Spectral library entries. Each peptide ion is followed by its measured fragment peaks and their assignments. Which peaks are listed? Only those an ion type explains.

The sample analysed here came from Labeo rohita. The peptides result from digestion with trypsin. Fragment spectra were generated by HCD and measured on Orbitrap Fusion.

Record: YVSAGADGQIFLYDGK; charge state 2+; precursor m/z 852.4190
101.070 25 immonium Q,
120.080 87 immonium F,
129.101 90 y1-H2O+,
136.074 100 immonium Y,
147.111 25 y1+,
216.095 19 int(SAG),
235.142 94 a2+,
258.143 21 int(VSA),
263.137 28 b2+,
319.160 20 y3+,
332.159 19 b3-H2O+,
482.218 32 y4+,
595.301 22 y5+,
742.371 35 y6+,
855.452 37 y7+,
1040.521 24 y9+,
1283.600 22 y12+,
1441.686 28 y14+
How sure: 99%

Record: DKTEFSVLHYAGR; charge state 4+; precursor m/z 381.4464
110.070 24 immonium H,
120.080 100 immonium F,
136.075 27 immonium Y,
158.091 4 y1-NH3+,
159.112 20 int(SV-CO),
175.118 11 y1+,
187.106 7 int(SV),
215.113 7 y2-NH3+,
223.154 5 int(LH-CO),
226.117 6 b2-H2O+,
232.139 6 y2+,
244.128 7 b2+,
251.149 9 int(LH),
273.133 5 int(HY-CO),
301.128 5 int(HY),
302.152 33 y5++,
303.175 14 y3+,
327.165 4 b3-H2O+,
345.175 4 b3+,
358.693 14 y6++,
408.227 4 y7++,
456.206 5 b4-H2O+,
466.238 45 y4+,
474.217 8 b4+,
603.294 26 y5+,
716.378 12 y6+
How sure: 99%

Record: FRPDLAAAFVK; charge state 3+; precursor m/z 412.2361
115.085 8 int(AA-CO),
120.079 37 immonium F,
129.100 13 y1-H2O+,
130.085 8 y1-NH3+,
143.080 6 int(AA),
147.111 18 y1+,
157.132 20 int(LA-CO),
185.126 4 int(LA),
191.116 6 int(AF-CO),
213.085 6 int(PD),
214.116 5 int(AAA),
219.110 7 int(AF),
246.179 16 y2+,
258.629 4 b4++,
287.148 19 b2-NH3+,
290.147 20 int(AAF),
304.174 9 b2+,
393.246 12 y3+,
464.283 11 y4+,
516.252 100 b4+,
535.319 25 y5+,
606.358 9 y6+,
629.336 41 b5+,
700.370 11 b6+
How sure: 99%